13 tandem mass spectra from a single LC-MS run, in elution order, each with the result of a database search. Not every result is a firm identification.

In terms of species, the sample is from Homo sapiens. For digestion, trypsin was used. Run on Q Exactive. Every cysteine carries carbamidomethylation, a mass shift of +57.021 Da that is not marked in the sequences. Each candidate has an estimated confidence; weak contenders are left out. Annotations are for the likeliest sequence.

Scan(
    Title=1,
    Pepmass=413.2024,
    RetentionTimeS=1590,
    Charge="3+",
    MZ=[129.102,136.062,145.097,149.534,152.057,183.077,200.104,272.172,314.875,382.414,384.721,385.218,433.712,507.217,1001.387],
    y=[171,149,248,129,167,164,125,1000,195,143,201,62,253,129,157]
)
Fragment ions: y2 at 272.17; y7^2+ at 433.71; b2 at 200.10; y7-H3PO4^2+ at 384.72; b2-NH3 at 183.08
Leading candidate: AQTAPTKTS(+79.97)PR - likely; or AQTAPT(+79.97)KTSPR - unlikely
Positional isomers that this scan does not fully resolve.

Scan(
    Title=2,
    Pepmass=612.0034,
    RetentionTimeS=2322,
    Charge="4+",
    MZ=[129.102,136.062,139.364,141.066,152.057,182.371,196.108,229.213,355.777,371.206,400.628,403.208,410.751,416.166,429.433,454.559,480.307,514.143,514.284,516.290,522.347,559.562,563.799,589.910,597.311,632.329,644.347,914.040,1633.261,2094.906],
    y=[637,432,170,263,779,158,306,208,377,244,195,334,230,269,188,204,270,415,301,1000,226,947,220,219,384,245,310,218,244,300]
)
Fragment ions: y3 at 403.21; y4 at 516.29; y5 at 644.35; y6^2+ at 371.21; b2-CH4SO at 141.07
Leading candidate: GM(+15.99)KDDKEEEEDGTGS(+79.97)PQLNNR - possible; or GM(+15.99)KDDKEEEEDGT(+79.97)GSPQLNNR - unlikely
Positional isomers that this scan does not fully resolve.

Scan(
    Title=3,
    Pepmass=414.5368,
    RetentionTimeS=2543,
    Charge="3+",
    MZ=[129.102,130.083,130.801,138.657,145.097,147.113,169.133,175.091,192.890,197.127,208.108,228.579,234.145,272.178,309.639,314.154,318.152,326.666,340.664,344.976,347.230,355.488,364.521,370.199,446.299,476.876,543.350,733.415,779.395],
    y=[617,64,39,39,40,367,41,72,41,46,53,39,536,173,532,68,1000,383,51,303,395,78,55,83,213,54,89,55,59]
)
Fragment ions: y1 at 147.11; y2 at 234.15; y3 at 347.23; y4 at 446.30; y5 at 543.35; y5^2+ at 272.18; y1-H2O at 129.10; b3-NH3 at 314.15
Leading candidate: KMANSS(+79.97)PVLSK - likely; or KMANS(+79.97)SPVLSK - unlikely
Positional isomers that this scan does not fully resolve.

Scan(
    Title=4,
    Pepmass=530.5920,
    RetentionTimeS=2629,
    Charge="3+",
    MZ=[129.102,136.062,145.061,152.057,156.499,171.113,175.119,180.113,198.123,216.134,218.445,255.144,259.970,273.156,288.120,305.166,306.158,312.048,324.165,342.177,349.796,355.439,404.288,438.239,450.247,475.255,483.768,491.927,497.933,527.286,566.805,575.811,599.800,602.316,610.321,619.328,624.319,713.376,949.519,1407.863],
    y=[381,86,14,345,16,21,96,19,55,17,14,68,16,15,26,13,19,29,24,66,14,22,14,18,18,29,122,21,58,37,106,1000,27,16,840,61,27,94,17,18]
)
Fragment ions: y1 at 175.12; y6 at 713.38; y8^2+ at 483.77; y9^2+ at 527.29; y10^2+ at 575.81; b2 at 145.06; b3 at 273.16; y8-NH3^2+ at 475.26; y10-H2O^2+ at 566.81; y11-H3PO4^2+ at 610.32; b3-H2O at 255.14; b4-H3PO4 at 342.18; precursor-H3PO4^3+ at 497.93; internal-SK-H2O at 198.12; internal-SK at 216.13
Leading candidate: GSKS(+79.97)PSPRPNMPVR - confident
Explained intensity: 67%

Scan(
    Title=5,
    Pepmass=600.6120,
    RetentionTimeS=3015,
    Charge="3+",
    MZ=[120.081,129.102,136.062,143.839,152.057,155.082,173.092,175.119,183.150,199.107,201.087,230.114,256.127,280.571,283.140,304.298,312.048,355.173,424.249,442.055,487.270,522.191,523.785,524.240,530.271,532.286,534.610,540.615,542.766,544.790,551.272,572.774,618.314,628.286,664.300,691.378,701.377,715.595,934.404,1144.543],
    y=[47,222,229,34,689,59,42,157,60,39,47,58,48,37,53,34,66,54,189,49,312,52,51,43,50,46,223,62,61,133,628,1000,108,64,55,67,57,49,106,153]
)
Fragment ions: y1 at 175.12; y6 at 691.38; y7 at 934.40; y8^2+ at 524.24; y9 at 1144.54; y9^2+ at 572.77; b2 at 201.09; y10-H2O^2+ at 628.29; a2 at 173.09
Leading candidate: EATQPEPIY(+79.97)AESTKR - probable
Explained intensity: 30%

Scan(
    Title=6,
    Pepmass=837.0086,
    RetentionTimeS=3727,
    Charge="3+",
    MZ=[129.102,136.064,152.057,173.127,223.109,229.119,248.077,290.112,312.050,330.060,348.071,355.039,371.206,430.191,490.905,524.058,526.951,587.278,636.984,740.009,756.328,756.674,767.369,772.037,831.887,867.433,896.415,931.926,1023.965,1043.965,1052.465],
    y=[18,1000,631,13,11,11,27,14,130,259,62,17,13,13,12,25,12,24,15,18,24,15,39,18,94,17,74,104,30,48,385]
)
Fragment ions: y3 at 371.21; y5 at 587.28; y12^2+ at 767.37; y13^2+ at 831.89; y14^2+ at 896.42; y15^2+ at 931.93; y1-H2O at 129.10; y17-H3PO4^2+ at 1023.97; y18-H3PO4^2+ at 1052.47; b3-H2O at 290.11
Leading candidate: GSYGS(+79.97)DAEEEEYRQQLSEHSK - probable
Explained intensity: 25%

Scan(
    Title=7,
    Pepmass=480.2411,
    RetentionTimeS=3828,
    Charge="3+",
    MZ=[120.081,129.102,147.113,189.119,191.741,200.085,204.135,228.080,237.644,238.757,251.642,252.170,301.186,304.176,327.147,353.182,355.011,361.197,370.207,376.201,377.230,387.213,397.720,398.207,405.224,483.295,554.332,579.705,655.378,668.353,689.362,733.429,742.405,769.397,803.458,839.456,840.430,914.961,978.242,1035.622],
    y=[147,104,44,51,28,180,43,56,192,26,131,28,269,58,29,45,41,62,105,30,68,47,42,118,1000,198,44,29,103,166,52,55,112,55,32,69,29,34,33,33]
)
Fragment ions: y1 at 147.11; y2 at 204.14; y3 at 301.19; b2 at 304.18; b3 at 405.22; b4^2+ at 251.64; y1-H2O at 129.10; y4-H3PO4 at 370.21; y5-H3PO4 at 483.30; y6-H3PO4 at 554.33; y7-H3PO4 at 655.38; y8-H3PO4 at 742.41; y9-H3PO4 at 839.46; b3-H2O at 387.21; b6-H2O at 668.35; b7-H2O at 769.40; b8-H2O at 840.43; a3 at 377.23; immonium F at 120.08
Leading candidate: RFTPPSTALS(+79.97)PGK - confident
Explained intensity: 70%

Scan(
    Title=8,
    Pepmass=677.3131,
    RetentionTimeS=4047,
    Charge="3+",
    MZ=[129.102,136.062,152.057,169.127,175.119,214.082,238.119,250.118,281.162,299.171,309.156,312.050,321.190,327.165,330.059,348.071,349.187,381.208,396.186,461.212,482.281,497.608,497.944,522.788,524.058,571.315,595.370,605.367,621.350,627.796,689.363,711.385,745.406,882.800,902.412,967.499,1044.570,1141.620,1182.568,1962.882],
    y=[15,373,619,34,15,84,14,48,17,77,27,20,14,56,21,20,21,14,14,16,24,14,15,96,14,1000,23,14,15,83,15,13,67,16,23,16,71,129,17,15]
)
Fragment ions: y1 at 175.12; y4 at 482.28; y5 at 595.37; y10 at 1044.57; y10^2+ at 522.79; y11 at 1141.62; y11^2+ at 571.32; b3-H3PO4 at 214.08; b4-H3PO4 at 327.17
Leading candidate: S(+79.97)SGLST(+79.97)PVPPSAGHLAHVR - possible; or S(+79.97)SGLS(+79.97)TPVPPSAGHLAHVR - unlikely; or SS(+79.97)GLST(+79.97)PVPPSAGHLAHVR - unlikely; or SS(+79.97)GLS(+79.97)TPVPPSAGHLAHVR - unlikely
Positional isomers that this scan does not fully resolve.

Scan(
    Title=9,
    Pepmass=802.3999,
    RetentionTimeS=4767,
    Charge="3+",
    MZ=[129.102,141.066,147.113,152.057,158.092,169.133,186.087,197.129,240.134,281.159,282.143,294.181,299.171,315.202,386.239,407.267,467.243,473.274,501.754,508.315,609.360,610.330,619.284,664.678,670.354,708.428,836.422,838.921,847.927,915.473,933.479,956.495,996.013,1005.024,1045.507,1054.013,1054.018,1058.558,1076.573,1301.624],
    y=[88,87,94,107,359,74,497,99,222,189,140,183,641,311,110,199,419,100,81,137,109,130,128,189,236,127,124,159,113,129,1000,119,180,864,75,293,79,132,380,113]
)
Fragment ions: y1 at 147.11; y3 at 315.20; y4 at 386.24; y5 at 473.27; y6 at 610.33; y8 at 836.42; y9 at 933.48; y9^2+ at 467.24; y20^2+ at 1054.01; b2 at 186.09; b3 at 299.17; y1-H2O at 129.10; y9-H2O at 915.47; y10-H3PO4^2+ at 501.75; y13-H3PO4 at 1301.62; y19-H3PO4^2+ at 956.50; y20-H3PO4^2+ at 1005.02; y20-NH3^2+ at 1045.51; b3-H2O at 281.16; b3-NH3 at 282.14; a2 at 158.09; internal-PV-CO at 169.13; internal-PV at 197.13; internal-APA at 240.13; internal-PPV at 294.18; internal-LPPV at 407.27; internal-PPVLT at 508.32; internal-PPVLTT at 609.36; internal-PPEHSA at 619.28
Leading candidate: NALPPVLTTVNGQS(+79.97)PPEHSAPAK - confident
Explained intensity: 80%

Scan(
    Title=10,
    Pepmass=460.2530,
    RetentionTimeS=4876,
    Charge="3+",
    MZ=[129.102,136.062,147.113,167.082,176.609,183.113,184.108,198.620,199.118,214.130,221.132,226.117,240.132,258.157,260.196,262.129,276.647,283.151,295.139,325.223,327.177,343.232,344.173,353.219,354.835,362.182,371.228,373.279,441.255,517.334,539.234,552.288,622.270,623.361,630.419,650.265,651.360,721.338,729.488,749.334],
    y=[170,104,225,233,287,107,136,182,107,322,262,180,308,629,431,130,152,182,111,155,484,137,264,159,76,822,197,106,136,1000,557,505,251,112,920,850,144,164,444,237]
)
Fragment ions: y1 at 147.11; y2 at 260.20; y3 at 373.28; y5 at 517.33; y6 at 630.42; y7 at 729.49; b2 at 258.16; b5 at 650.27; b6 at 749.33; y1-H2O at 129.10; b3-H3PO4 at 327.18; b5-H3PO4 at 552.29; b5-H3PO4^2+ at 276.65; b6-H3PO4 at 651.36; a5 at 622.27; a6 at 721.34; internal-PQ at 226.12; internal-LGSI at 371.23
Leading candidate: RTS(+79.97)PQVLGSILK - confident
Explained intensity: 59%

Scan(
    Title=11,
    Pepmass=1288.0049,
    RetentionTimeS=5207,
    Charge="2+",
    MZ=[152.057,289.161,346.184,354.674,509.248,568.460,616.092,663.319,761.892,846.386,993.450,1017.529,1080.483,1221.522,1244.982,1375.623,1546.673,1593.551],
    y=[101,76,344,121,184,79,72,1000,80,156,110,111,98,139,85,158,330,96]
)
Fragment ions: y3 at 289.16; y4 at 346.18; y5 at 509.25; y7 at 663.32; y10-H3PO4 at 846.39; y11-H3PO4 at 993.45; y14-H3PO4 at 1221.52; y16-H3PO4 at 1375.62; y19-H3PO4 at 1546.67
Leading candidate: GFGDGYNGYGGGPGGGNFGGS(+79.97)PGYGGGR - probable
Explained intensity: 75%

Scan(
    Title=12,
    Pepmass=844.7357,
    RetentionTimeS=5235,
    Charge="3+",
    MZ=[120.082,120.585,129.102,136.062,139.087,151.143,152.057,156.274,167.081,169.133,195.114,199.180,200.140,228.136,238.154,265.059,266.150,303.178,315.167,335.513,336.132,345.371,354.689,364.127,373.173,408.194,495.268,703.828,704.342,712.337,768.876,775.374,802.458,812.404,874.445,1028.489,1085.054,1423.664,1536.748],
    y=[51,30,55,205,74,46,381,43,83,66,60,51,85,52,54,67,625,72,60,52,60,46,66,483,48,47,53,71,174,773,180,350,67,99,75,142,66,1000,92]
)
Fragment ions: y3 at 303.18; y8 at 704.34; y9 at 775.37; y10 at 874.45; y15 at 1423.66; y15^2+ at 712.34; y16 at 1536.75; y16^2+ at 768.88; y21^2+ at 1028.49; y22^2+ at 1085.05; b2 at 265.06; b3 at 364.13; y15-NH3^2+ at 703.83; b2-H3PO4 at 167.08; b3-H3PO4 at 266.15; a3 at 336.13; internal-VASG at 315.17; internal-GSEV at 373.17; immonium F at 120.08
Leading candidate: S(+79.97)PVIGSEVFLPNSNHVASGAGEAGR - probable
Explained intensity: 73%

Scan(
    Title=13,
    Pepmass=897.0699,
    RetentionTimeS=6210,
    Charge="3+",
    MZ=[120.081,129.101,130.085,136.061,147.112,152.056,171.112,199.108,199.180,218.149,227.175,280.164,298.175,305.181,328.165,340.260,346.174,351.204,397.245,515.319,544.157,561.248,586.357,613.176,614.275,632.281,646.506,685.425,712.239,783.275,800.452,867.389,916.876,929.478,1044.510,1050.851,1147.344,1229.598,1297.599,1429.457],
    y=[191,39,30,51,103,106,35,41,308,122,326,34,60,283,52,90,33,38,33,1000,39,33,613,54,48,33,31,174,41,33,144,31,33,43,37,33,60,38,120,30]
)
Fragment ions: y1 at 147.11; y2 at 218.15; y3 at 305.18; y5 at 515.32; y6 at 586.36; y7 at 685.43; y8 at 800.45; y9 at 929.48; y10 at 1044.51; b2 at 227.18; b3 at 340.26; y1-H2O at 129.10; y1-NH3 at 130.09; y16-H3PO4^2+ at 867.39; a2 at 199.18; internal-VA at 171.11; internal-PT at 199.11; internal-PLS-H2O at 280.16; internal-PLS at 298.18; internal-PTF-H2O at 328.17; internal-PTF at 346.17; immonium F at 120.08
Leading candidate: LILTDSGSAPTFCS(+79.97)DDEDVAPLSAK - possible; or LILTDSGSAPT(+79.97)FCSDDEDVAPLSAK - unlikely; or LILTDSGS(+79.97)APTFCSDDEDVAPLSAK - unlikely; or LILTDS(+79.97)GSAPTFCSDDEDVAPLSAK - unlikely
Positional isomers that this scan does not fully resolve.